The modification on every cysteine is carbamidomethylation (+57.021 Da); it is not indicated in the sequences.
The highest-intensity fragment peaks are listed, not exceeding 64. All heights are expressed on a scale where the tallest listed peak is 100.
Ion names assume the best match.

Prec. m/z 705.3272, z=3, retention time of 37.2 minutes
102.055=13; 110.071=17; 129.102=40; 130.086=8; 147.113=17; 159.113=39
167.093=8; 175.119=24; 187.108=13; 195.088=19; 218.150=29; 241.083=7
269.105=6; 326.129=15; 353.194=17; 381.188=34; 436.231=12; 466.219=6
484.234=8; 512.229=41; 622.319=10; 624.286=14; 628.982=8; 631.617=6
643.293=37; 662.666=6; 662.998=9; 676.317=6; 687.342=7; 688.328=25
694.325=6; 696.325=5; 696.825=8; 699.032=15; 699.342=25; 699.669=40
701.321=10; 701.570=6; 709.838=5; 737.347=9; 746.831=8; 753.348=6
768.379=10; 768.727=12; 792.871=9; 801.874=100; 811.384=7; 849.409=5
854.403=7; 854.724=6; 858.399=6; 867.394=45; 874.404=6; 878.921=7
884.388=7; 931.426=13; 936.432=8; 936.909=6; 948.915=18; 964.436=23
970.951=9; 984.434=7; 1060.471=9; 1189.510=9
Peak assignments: imm. E (102.055), imm. H (110.071), y1-H2O (129.102), y1-NH3 (130.086), y1 (147.113), a2 (159.113), internal GH-CO (167.093), b2 (187.108), internal GH (195.088), y2 (218.150), internal HM (269.105), internal GHM (326.129), a4 (353.194), b4 (381.188), y8(2+) (466.219), a5 (484.234), b5 (512.229), y5 (622.319), y16(3+) (624.286), y17(3+) (643.293), y18(3+) (676.317), y12-NH3(2+) (701.321), y12(2+) (709.838), y6 (737.347), b14(2+) (746.831), y13(2+) (753.348), y14-H2O(2+) (792.871), y14(2+) (801.874), y15(2+) (867.394), y7 (874.404), b16(2+) (884.388), y8 (931.426), b17(2+) (948.915), y17(2+) (964.436), b18(2+) (984.434), y9 (1060.471), y10 (1189.510)
Proposed sequence: SVGHMPSTKEEGHDFQEAK
Assignment confidence: 99%
Calculated monoisotopic mass: 2112.9535 Da
Bonds covered: 16 of 18
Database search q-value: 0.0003
Neutral mass: 2112.960 Da
Specificity: one end was not made by the enzyme
Order taken from the database: T8-K9, F15-Q16

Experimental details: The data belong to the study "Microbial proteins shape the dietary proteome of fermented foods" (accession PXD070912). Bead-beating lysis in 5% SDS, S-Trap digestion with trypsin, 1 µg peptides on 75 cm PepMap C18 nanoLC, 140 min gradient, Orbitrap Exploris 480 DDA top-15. Experimental condition: material: tempeh; extract: SDS lysate, S-Trap tryptic peptides. Proteolytic enzyme: trypsin. Acquisition: HCD on Orbitrap Exploris 480.